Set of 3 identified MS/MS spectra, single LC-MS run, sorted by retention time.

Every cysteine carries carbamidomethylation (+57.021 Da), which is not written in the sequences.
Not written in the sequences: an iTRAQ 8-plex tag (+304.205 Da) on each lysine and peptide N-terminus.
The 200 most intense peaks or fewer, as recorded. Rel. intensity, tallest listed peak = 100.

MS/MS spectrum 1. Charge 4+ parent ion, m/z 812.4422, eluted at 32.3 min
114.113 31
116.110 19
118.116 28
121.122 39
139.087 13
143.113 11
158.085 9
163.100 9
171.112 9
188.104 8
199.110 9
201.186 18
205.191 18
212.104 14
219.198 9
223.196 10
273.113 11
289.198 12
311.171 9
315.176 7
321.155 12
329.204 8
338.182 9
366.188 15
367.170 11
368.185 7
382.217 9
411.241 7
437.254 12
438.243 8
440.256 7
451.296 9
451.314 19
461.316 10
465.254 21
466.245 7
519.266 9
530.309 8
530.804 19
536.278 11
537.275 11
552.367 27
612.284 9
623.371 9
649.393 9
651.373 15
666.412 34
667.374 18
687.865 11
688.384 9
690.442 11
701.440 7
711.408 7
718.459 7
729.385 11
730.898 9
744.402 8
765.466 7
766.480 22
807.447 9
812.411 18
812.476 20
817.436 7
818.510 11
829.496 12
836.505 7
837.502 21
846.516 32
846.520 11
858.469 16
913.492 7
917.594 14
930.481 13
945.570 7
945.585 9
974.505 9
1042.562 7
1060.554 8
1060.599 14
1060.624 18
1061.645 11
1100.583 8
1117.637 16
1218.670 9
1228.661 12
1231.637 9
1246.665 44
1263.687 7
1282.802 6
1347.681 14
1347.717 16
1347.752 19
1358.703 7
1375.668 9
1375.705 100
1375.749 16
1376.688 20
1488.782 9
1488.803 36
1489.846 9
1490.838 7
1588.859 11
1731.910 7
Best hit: RGSIQVDGEELVSGQSPGPNVAVNTK, firm
Molecular formula: C124[13C]14H232N40[15N]2O47; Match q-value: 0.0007; Source protein: Heparan sulfate proteoglycan 2 (HSPG2, A0ABI8AJX6); Taxon: Felis catus; Stretches of unproven order: G2-I4, V12-G14, S16-V21
Peak assignments: 114.11 = tag reporter; 116.11 = tag reporter; 118.12 = tag reporter; 121.12 = tag reporter; 311.17 = int PNV; 451.31 = y1; 461.32 = b1; 530.80 = b7^2+; 536.28 = int PGPNVA; 552.37 = y2; 649.39 = y3-17; 666.41 = y3; 718.46 = b4; 765.47 = y4; 818.51 = y5-18; 829.50 = b5-17; 836.51 = y5; 846.52 = b5; 930.48 = b15^2+; 945.59 = b6; 1060.60 = b7; 1100.58 = b8-17; 1117.64 = b8; 1218.67 = a9; 1228.66 = b9-18; 1246.67 = b9; 1347.72 = a10; 1358.70 = b10-17; 1375.71 = b10; 1488.80 = b11; 1731.91 = b14

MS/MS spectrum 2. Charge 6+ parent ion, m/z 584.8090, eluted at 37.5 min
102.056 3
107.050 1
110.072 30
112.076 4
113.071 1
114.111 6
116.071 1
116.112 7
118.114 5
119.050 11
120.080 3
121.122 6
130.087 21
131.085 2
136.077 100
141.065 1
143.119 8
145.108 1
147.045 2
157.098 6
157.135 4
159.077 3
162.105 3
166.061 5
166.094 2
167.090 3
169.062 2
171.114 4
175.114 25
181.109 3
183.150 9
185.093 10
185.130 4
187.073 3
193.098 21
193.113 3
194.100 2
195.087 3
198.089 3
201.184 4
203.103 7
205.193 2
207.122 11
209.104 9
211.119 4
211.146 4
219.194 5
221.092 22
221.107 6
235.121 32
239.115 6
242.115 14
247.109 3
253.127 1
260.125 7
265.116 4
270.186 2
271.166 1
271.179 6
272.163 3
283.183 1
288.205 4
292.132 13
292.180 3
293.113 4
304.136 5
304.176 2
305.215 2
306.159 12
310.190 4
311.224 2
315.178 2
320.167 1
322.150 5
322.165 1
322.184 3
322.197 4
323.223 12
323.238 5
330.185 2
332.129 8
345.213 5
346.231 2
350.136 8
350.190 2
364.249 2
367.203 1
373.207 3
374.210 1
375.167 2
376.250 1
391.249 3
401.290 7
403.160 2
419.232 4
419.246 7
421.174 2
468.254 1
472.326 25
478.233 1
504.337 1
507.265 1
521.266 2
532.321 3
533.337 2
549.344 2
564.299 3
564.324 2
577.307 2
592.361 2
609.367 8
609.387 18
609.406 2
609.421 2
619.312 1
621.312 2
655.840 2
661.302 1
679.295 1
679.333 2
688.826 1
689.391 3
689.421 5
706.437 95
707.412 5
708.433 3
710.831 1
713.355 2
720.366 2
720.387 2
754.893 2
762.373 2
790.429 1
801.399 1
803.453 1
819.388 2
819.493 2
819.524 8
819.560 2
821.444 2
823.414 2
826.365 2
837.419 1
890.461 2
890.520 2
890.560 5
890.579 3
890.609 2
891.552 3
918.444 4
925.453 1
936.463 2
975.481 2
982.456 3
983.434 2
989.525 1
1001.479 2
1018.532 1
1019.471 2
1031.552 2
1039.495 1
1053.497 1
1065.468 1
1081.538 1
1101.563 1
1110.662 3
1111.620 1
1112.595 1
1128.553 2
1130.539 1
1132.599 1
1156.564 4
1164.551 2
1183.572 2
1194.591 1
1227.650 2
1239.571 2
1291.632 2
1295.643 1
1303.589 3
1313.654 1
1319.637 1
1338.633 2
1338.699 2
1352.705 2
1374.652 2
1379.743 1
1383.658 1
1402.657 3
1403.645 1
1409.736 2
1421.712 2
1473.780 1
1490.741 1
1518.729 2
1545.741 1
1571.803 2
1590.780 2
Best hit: TTGIVM[Oxidation]DSGDGVTHTVPIYEGYALPHAILR, good
Molecular formula: C149[13C]7H247N40[15N]O48S; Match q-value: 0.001; Stretches of unproven order: T1-I18, Y19-Y22, L29-R30
Peak assignments: 102.06 = imm E; 110.07 = imm H; 114.11 = tag reporter; 116.11 = tag reporter; 118.11 = tag reporter; 121.12 = tag reporter; 136.08 = imm Y; 271.18 = y2-17; 272.16 = int TGI; 288.21 = y2; 292.13 = int GYA; 305.22 = whole tag; 306.16 = int PHA; 345.21 = y6-17^2+; 350.14 = int YEG; 374.21 = int PIY; 401.29 = y3; 421.17 = int EGYA; 468.25 = y12^3+; 472.33 = y4; 592.36 = y5-17; 609.39 = y5; 706.44 = y6; 819.52 = y7; 837.42 = b14-18^2+; 890.56 = y8

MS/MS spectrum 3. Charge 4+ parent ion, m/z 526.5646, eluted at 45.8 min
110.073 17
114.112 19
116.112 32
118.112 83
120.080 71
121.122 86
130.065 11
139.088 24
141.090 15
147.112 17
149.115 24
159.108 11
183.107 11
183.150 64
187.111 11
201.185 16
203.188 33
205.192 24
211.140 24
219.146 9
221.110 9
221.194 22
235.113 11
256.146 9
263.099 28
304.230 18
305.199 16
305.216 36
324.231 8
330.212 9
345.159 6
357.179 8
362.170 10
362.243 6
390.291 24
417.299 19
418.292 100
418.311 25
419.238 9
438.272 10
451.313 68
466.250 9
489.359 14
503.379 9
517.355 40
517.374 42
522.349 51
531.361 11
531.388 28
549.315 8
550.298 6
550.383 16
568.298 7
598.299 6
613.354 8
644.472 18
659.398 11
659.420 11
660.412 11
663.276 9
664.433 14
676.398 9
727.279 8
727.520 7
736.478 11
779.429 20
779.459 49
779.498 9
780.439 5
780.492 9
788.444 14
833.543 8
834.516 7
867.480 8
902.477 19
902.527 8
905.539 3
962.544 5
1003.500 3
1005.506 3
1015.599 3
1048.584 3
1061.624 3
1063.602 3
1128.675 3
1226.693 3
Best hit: LVFDVPLLNEHAK, firm
Molecular formula: C84[13C]14H159N23[15N]2O25; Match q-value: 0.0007; Source protein: Ryanodine receptor 2 (RYR2, A0ABI7YEV1); Taxon: Felis catus; Stretches of unproven order: L8-N9
Peak assignments: 110.07 = imm H; 114.11 = tag reporter; 116.11 = tag reporter; 118.11 = tag reporter; 121.12 = tag reporter; 330.21 = y3^2+; 357.18 = int LNE; 362.17 = int VFD; 418.29 = b1; 438.27 = int PLLN; 451.31 = y1; 517.37 = b2; 522.35 = y2; 613.35 = y8^2+; 659.42 = y3; 664.43 = b3; 779.46 = b4; 788.44 = y4; 1015.60 = y6; 1128.68 = y7

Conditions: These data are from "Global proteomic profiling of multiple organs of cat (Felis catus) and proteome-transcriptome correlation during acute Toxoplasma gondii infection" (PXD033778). The biological material was derived from Felis catus. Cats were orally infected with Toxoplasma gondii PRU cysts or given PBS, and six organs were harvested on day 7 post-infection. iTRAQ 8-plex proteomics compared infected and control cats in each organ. The sample: time: 7 days post-infection. The proteins had been digested by trypsin. The peptides were measured on TripleTOF 5600.